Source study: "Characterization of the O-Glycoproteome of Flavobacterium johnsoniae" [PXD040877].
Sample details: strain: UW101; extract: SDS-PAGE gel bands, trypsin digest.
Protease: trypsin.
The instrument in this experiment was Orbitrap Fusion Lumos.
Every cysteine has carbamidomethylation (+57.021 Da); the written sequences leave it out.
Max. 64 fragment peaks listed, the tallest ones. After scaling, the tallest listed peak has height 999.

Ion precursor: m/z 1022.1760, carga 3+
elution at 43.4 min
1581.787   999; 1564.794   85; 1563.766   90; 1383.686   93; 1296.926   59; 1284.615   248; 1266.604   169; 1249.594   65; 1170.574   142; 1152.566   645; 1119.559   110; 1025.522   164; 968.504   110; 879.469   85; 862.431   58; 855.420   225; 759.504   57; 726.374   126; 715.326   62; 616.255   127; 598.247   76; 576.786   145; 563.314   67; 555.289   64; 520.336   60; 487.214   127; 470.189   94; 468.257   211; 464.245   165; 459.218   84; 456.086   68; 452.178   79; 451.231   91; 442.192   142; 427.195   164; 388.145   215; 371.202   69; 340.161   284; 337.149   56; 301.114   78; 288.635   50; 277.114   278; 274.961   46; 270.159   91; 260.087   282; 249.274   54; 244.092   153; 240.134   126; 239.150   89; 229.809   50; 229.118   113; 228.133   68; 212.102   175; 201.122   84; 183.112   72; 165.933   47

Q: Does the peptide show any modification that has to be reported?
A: Yes, it bears oxidation on W19.

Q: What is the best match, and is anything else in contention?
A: {"SGDQVEVITSPNQKPTVNW(ox)LEYVTTSR": "90%"}

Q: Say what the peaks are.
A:
* 183.112 = int(TV-H2O)
* 201.122 = int(TV)
* 212.102 = int(PN)
* 228.133 = int(QV)
* 229.118 = int(VE)
* 244.092 = int(DQ)
* 260.087 = b3
* 301.114 = int(GDQ)
* 340.161 = int(PNQ)
* 371.202 = int(NQK)
* 388.145 = b4
* 427.195 = int(SPNQ)
* 459.218 = a5
* 464.245 = y4
* 468.257 = int(PNQK)
* 470.189 = b5-NH3
* 487.214 = b5
* 563.314 = y5
* 576.786 = y9-H2O++
* 598.247 = b6-H2O
* 616.255 = b6
* 715.326 = b7
* 726.374 = y6
* 855.420 = y7
* 968.504 = y8
* 1152.566 = y9-H2O
* 1170.574 = y9
* 1266.604 = y10-H2O
* 1284.615 = y10
* 1383.686 = y11
* 1563.766 = b15-NH3
* 1581.787 = y13

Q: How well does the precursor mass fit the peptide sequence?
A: Referenced to the computed m/z of 1022.1789, the error is -2.8 ppm.

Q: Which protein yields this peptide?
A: (P)ppGpp synthetase I, SpoT/RelA (Fjoh_2223, A5FHR5), residues 455 to 481.